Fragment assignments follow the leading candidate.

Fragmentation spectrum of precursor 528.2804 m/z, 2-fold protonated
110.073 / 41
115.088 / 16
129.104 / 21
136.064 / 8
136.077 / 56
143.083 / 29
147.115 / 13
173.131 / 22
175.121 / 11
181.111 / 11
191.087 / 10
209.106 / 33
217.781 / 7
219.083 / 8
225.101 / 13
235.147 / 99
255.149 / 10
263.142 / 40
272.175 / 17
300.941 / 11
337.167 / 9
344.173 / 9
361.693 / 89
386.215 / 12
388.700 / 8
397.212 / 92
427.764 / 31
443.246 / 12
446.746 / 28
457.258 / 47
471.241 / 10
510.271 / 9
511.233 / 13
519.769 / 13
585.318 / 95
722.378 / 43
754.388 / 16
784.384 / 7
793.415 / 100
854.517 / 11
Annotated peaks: 175.121 (y1), 272.175 (y2), 386.215 (y3), 457.258 (y4), 585.318 (y5), 722.378 (y6), 361.693 (y6++), 793.415 (y7), 397.212 (y7++), 446.746 (y8++), 263.142 (b2), 471.241 (b4), 784.384 (b7), 255.149 (y2-NH3), 388.700 (y7-NH3++), 235.147 (a2), 443.246 (a4), 519.769 (prec-NH3++), 181.111 (int(AH-CO)), 209.106 (int(AH)), 337.167 (int(AHQ)), 110.073 (immonium H), 136.077 (immonium Y)
Proposed peptide: YVAHQANPR
Probability correct: 0.99
Monoisotopic mass: 1054.5308 Da
Precursor error: +14.6 ppm
Share of listed intensity explained: 78%
Bond coverage: 8 of 8
Precursor neutral mass: 1054.546 Da
Termini: one end was not made by the enzyme

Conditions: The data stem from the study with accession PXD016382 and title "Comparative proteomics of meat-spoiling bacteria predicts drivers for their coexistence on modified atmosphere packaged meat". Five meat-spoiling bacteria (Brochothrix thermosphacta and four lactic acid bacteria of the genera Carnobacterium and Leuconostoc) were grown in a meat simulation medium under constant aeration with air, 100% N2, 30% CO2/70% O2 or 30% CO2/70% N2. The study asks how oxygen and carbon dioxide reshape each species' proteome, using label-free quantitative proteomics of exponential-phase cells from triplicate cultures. The sample: material: bacterial cells; medium: meat simulation medium; time: exponential growth phase. The protein sample was treated with trypsin for digestion. Instrument: Q Exactive HF-X, HCD.